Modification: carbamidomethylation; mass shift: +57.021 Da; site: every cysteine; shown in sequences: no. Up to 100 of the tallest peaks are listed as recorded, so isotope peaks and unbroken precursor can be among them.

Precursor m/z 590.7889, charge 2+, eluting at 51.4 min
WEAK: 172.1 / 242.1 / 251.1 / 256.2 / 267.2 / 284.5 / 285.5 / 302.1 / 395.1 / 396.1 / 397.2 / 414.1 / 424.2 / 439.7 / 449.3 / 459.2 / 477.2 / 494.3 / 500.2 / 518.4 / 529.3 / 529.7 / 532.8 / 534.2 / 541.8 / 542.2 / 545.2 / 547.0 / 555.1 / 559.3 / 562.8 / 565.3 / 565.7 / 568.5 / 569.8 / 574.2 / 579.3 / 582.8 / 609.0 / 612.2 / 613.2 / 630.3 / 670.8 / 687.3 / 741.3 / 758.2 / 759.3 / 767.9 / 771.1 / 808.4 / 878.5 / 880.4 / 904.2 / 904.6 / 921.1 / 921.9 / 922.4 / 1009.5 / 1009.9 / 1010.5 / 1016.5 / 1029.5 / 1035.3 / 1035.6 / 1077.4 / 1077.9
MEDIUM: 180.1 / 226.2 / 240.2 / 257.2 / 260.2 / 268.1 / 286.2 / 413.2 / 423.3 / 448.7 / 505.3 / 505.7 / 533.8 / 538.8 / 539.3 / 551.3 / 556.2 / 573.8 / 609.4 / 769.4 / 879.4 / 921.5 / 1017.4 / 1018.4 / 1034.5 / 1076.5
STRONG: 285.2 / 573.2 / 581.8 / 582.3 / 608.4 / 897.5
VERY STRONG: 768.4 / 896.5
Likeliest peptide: NGLQCGGAYLK (prob. 99%)
Molecular formula: C50H81N15O16S; Error: -6.3 ppm; Intensity explained: 73%; Bond coverage: 10 of 10; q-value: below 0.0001; Precursor neutral mass: 1179.563 Da
Labelled peaks:
260.2 y2
423.3 y3
494.3 y4
551.3 y5
608.4 y6
768.4 y7
896.5 y8
448.7 y8^2
1009.5 y9
505.3 y9^2
533.8 y10^2
172.1 b2
285.2 b3
413.2 b4
573.2 b5
630.3 b6
687.3 b7
921.5 b9
1034.5 b10
879.4 y8-NH3
267.2 b3-H2O
268.1 b3-NH3
396.1 b4-NH3
556.2 b5-NH3
612.2 b6-H2O
741.3 b8-NH3
1016.5 b10-H2O
1017.4 b10-NH3
257.2 a3
581.8 parent-H2O^2
397.2 b4-NH3 M+1
414.1 b4 M+1
424.2 y3 M+1
769.4 y7 M+1
880.4 y8-NH3 M+1
897.5 y8 M+1
1018.4 b10-NH3 M+1
1035.3 b10 M+1

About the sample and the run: organism=Prymnesium parvum. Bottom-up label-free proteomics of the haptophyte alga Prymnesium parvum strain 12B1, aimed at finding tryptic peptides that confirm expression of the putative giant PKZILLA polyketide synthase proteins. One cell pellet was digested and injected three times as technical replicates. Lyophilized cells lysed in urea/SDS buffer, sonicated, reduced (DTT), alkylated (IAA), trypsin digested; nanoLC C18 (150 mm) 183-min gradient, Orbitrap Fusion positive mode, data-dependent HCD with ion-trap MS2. Protein cleavage by trypsin. Note that the data were acquired on Orbitrap Fusion with CID fragmentation. Expect fragment mass errors of up to 0.5 m/z.